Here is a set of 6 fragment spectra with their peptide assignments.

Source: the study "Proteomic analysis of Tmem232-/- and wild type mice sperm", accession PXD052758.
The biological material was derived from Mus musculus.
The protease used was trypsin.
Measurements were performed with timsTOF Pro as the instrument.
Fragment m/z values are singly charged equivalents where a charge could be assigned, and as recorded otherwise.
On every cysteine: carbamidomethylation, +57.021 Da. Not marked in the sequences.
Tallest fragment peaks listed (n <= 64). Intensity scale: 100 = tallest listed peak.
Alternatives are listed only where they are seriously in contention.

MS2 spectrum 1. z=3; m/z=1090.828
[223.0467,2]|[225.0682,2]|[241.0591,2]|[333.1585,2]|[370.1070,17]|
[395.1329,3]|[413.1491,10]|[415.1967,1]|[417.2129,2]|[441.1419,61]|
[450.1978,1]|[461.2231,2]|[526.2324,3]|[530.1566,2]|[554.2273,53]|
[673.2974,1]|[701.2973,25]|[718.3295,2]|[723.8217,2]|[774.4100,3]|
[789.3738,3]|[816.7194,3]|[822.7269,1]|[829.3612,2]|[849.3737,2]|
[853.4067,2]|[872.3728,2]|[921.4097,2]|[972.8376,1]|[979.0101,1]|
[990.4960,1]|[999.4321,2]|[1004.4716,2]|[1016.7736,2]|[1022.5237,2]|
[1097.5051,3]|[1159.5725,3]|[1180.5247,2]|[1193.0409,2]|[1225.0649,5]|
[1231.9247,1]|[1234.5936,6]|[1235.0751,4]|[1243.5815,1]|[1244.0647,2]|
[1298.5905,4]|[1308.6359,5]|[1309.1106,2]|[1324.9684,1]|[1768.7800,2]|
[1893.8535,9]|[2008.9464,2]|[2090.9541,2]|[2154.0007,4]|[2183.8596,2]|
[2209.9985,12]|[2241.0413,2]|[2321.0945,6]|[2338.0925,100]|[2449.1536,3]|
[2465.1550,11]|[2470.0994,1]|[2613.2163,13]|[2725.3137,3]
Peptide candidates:
#1 MVQNSDFVRYHYNGTLLDGTAFDNSYSR (confidence 0.90)
Elemental formula: C143H208N40O47S; Calculated monoisotopic mass: 3269.4836 Da; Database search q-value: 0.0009; Order not fixed by the main ion series: M1-D6, Y10-H11, Y12-L16, L17-D18, G19-R28
Peak assignments:
- y12^2+, 673.30
- b8, 921.41
- y19^2+, 1097.51
- y21^2+, 1225.06
- y22^2+, 1298.59
- y17, 1893.85
- b18, 2154.00
- y21, 2449.15

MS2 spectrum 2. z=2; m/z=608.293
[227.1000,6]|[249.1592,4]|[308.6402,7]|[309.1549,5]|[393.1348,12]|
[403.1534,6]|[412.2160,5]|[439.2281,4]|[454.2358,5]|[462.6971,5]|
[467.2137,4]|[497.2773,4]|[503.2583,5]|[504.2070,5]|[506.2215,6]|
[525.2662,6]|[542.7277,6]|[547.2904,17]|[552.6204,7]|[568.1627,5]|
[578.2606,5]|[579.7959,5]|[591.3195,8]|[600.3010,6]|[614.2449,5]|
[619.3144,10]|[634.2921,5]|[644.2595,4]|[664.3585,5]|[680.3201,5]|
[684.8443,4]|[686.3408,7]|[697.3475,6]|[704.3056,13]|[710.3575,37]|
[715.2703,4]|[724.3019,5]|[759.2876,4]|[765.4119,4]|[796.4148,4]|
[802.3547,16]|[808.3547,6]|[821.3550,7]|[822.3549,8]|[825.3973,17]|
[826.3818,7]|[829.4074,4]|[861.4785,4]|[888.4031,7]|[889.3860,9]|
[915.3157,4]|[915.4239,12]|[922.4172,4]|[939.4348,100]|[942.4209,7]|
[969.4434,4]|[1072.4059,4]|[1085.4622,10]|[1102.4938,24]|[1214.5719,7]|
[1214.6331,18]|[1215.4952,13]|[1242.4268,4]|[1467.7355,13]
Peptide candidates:
#1 IYNDYLMQR (confidence 0.99)
Elemental formula: C54H82N14O16S; Calculated monoisotopic mass: 1214.5754 Da; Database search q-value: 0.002; Order not fixed by the main ion series: Y5-R9
Peak assignments:
- a2, 249.16
- b4, 506.22
- y5, 710.36
- y6-NH3, 808.35
- y6, 825.40
- y7-NH3, 922.42
- y7, 939.43
- y8-NH3, 1085.46
- y8, 1102.49

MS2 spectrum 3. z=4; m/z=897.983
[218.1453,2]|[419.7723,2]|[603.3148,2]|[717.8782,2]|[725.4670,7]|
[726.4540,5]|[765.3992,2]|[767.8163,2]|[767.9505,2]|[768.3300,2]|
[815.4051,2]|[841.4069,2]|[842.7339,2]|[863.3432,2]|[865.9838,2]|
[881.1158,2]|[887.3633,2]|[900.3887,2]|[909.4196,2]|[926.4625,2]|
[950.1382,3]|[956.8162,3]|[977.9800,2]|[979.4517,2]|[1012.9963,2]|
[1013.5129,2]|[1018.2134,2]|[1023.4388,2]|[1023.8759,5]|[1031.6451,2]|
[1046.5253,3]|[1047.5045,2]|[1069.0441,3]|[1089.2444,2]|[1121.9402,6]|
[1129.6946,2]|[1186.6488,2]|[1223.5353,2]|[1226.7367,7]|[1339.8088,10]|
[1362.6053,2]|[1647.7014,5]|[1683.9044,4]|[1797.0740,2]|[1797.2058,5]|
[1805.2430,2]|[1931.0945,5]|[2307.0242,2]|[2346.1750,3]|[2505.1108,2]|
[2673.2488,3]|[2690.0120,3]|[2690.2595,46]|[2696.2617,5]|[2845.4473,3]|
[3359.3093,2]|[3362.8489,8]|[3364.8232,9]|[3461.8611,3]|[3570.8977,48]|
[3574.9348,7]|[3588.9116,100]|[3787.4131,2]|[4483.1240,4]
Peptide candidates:
#1 EPPPVTQPENKPESKPGPAGPDLPPGHIPIQVIR (confidence 0.90)
Elemental formula: C162H258N44O48; Calculated monoisotopic mass: 3587.9100 Da; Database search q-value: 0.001; Order not fixed by the main ion series: E1-P2, P4-V5, T6-K11, P12-K15, P16-D22, P25-H27, P29-R34
Peak assignments:
- y7^2+, 419.77
- b6-H2O, 603.31
- y6, 725.47
- y14-NH3^2+, 767.95
- y29^3+, 1023.88
- y31^3+, 1089.24
- y10, 1129.69
- y23^2+, 1186.65
- y11, 1226.74
- y12, 1339.81
- y19, 1931.09
- b23-NH3, 2346.18
- y32, 3362.85
- p, 3588.91

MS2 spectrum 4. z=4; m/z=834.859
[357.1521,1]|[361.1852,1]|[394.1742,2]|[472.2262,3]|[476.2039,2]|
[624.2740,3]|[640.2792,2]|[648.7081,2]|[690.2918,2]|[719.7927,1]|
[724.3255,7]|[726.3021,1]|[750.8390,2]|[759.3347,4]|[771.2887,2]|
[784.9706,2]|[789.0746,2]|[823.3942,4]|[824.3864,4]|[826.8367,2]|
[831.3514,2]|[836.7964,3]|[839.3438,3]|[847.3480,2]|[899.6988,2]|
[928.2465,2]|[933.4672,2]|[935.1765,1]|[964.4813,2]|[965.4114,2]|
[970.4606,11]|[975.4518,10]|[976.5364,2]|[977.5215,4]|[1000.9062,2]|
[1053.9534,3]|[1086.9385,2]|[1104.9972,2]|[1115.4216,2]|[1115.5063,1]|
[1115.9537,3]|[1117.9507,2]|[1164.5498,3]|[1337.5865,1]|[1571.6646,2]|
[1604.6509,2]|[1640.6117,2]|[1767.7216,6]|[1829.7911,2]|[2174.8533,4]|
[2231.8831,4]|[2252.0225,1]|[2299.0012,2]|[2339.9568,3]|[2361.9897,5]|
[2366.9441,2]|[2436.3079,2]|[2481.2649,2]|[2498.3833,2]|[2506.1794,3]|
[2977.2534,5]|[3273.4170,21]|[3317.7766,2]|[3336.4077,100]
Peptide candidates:
#1 RWECTNKPCM[+15.9949]GACVAYGDGHFVTFDGER (confidence 0.90)
Elemental formula: C141H206N42O45S4; Calculated monoisotopic mass: 3335.4005 Da; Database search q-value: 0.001; Order not fixed by the main ion series: R1-E3, C4-N6, P8-M10, G11-A12, C13-Y16, G19-H20, T23-F24, G26-R28
Peak assignments:
- y3, 361.19
- b3, 472.23
- y4, 476.20
- y11^2+, 640.28
- b10^2+, 690.29
- y6, 724.33
- y7, 823.39
- b6, 847.35
- y8, 970.46
- b7, 975.45
- b16^2+, 1000.91
- b18^2+, 1086.94
- y10, 1164.55
- y16, 1829.79
- y21, 2361.99
- b20, 2366.94
- y26-NH3, 2977.25
- p, 3336.41

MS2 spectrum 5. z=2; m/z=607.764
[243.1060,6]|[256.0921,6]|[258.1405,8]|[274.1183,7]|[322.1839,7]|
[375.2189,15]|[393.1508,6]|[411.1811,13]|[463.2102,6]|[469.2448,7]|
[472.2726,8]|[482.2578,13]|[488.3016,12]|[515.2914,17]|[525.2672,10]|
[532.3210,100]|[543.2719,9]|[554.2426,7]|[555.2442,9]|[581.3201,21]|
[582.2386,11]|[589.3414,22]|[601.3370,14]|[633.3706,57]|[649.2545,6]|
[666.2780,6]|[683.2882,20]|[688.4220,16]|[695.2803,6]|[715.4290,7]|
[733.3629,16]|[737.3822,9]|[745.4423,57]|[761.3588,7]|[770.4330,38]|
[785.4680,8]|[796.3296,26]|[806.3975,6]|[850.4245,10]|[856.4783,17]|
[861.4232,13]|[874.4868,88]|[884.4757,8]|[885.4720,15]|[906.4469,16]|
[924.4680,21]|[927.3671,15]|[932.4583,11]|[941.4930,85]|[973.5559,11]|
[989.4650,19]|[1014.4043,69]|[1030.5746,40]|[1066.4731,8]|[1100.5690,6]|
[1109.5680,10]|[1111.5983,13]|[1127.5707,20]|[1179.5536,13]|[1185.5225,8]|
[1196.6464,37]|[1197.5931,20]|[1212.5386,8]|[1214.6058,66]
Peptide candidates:
#1 TVSMTMEEMR (confidence 0.90)
Elemental formula: C47H83N13O18S3; Calculated monoisotopic mass: 1213.5141 Da; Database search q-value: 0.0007; Order not fixed by the main ion series: T1-V2, M6-R10
Peak assignments:
- y5, 695.28
- y6, 796.33
- y7, 927.37
- y8, 1014.40

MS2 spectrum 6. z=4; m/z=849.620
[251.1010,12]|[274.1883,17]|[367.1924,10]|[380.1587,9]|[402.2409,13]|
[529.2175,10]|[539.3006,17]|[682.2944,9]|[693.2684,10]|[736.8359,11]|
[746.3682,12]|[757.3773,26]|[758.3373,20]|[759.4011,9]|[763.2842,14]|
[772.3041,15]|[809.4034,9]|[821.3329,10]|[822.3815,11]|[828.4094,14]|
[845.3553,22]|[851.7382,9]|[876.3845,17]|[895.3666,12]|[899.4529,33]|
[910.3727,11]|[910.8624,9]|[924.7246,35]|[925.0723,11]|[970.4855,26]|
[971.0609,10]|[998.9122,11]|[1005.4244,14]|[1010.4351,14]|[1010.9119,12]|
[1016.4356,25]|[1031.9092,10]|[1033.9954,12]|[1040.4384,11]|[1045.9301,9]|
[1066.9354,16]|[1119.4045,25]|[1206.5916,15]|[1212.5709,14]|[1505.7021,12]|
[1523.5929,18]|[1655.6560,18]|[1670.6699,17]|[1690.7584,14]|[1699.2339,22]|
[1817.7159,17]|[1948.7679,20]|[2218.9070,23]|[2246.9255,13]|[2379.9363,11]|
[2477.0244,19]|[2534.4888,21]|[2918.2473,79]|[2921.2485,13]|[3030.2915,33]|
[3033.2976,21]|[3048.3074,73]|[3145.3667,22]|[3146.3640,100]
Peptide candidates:
#1 SYVQFFFGCRDCADHFEQMAAASMHQVR (confidence 0.90)
Elemental formula: C147H211N43O43S4; Calculated monoisotopic mass: 3394.4529 Da; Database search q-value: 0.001; Order not fixed by the main ion series: S1-Y2, V3-Q4, G8-H15, F16-M19, S23-M24, V27-R28
Peak assignments:
- b2, 251.10
- y2, 274.19
- y3, 402.24
- y4, 539.30
- y6, 757.38
- y7, 828.41
- p-NH3^4+, 845.36
- y8, 899.45
- y9, 970.49
- b16-H2O^2+, 1010.44
- b16-NH3^2+, 1010.91
- y11-NH3, 1212.57
- y13, 1505.70
- y21, 2477.02
- y24, 2918.25
- y26, 3145.37